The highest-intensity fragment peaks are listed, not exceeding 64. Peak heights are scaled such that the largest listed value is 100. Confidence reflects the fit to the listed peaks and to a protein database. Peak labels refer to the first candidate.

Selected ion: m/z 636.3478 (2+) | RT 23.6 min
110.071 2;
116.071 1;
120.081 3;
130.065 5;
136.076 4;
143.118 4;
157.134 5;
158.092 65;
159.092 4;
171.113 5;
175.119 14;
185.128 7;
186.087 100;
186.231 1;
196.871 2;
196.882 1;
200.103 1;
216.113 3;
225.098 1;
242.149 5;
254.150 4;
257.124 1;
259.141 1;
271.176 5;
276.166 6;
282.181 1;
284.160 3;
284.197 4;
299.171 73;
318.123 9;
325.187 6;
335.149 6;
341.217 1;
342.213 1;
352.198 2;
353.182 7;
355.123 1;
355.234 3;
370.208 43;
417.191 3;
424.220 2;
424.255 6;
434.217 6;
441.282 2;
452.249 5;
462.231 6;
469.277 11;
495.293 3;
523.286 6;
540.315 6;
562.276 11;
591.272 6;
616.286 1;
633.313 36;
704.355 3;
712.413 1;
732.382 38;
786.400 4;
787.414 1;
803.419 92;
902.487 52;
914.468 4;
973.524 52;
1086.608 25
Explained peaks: 175.119 (y1) | 335.149 (y2) | 434.217 (y3) | 562.276 (y4) | 633.313 (y5) | 732.382 (y6) | 803.419 (y7) | 902.487 (y8) | 973.524 (y9) | 1086.608 (y10) | 186.087 (b2) | 299.171 (b3) | 370.208 (b4) | 469.277 (b5) | 540.315 (b6) | 318.123 (y2-NH3) | 417.191 (y3-NH3) | 616.286 (y5-NH3) | 352.198 (b4-H2O) | 158.092 (a2) | 271.176 (a3) | 342.213 (a4) | 441.282 (a5) | 143.118 (internal-AV-CO) | 157.134 (internal-AL-CO) | 171.113 (internal-AV) | 185.128 (internal-AL) | 200.103 (internal-AQ) | 242.149 (internal-AVA) | 284.197 (internal-LAV) | 341.217 (internal-AVAV) | 355.234 (internal-ALAV)
Sequence: [+57.0215]-GALAVAVAQVC[+57.0215]R
Reliability: tentative, 60%
Runners-up: none close

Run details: Sample from Homo sapiens. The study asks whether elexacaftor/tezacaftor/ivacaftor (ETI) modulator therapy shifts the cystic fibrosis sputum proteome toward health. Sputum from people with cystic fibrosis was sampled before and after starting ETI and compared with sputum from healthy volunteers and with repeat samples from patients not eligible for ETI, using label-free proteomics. Sample details: material: sputum. Protein cleavage by trypsin. Measured on Q Exactive HF.